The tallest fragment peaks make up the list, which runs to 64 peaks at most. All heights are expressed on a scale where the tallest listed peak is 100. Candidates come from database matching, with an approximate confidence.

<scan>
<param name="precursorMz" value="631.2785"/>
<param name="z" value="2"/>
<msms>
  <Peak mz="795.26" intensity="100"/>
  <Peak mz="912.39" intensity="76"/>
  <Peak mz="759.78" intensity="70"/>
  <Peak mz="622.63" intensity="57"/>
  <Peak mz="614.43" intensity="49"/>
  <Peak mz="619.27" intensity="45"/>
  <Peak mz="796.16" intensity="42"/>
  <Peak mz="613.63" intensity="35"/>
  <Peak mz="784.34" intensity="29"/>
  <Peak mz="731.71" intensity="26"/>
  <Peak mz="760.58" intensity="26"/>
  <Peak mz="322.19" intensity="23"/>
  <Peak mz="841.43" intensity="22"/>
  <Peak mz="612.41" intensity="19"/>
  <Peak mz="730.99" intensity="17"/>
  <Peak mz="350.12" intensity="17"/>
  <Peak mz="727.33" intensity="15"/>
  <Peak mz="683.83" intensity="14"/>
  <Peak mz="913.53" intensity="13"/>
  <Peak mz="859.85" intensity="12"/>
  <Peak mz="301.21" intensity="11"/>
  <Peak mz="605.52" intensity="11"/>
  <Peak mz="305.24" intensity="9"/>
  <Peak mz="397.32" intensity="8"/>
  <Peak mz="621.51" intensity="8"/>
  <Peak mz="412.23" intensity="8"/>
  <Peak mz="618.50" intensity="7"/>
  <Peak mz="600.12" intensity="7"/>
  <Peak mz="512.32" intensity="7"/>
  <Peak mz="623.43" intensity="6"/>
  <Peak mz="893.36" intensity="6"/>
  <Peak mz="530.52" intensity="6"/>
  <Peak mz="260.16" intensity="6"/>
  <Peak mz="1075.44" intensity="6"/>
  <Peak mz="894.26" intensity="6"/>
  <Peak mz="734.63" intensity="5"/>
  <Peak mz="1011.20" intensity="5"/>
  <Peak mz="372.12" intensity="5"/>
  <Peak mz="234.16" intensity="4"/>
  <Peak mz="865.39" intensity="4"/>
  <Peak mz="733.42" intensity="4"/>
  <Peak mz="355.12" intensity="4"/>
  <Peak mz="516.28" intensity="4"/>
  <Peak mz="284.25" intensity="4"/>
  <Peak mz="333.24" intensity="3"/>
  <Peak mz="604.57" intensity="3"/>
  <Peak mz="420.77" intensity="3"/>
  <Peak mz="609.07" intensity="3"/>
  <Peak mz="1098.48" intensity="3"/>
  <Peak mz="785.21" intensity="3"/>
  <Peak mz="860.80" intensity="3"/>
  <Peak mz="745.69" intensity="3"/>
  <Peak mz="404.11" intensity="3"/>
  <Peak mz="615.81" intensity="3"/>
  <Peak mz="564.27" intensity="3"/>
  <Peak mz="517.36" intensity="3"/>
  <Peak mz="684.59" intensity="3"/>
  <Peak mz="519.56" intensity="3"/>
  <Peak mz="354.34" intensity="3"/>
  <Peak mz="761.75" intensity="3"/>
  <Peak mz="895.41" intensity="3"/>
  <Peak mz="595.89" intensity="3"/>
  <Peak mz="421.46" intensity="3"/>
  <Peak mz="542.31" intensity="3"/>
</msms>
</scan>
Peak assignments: y2 +SK = 234.16; y3 +Y = 397.32; y4 +D = 512.32; y6 +SQ = 727.33; y7 +N = 841.43; y8 +A = 912.39; y9 +Y = 1075.44; b2 +WY = 350.12; b7 = 865.39; b6-17 = 733.42; b9-17 = 1098.48; a2 = 322.19; p-18^2 = 622.63; y8 iso1 = 913.53
Candidate sequences:
#1 WYANSQDYSK - 0.99
Modified residues: none | Chemical formula: C57H76N14O19 | Calculated mass: 1260.5411 Da | Precursor error: +1.1 ppm | Cleavages seen: 7 of 9

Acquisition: The study covers Bathymodiolus thermophilus and Bathymodiolus azoricus. Protease used: trypsin. Low-resolution MS/MS; allow 0.5 m/z on fragment masses.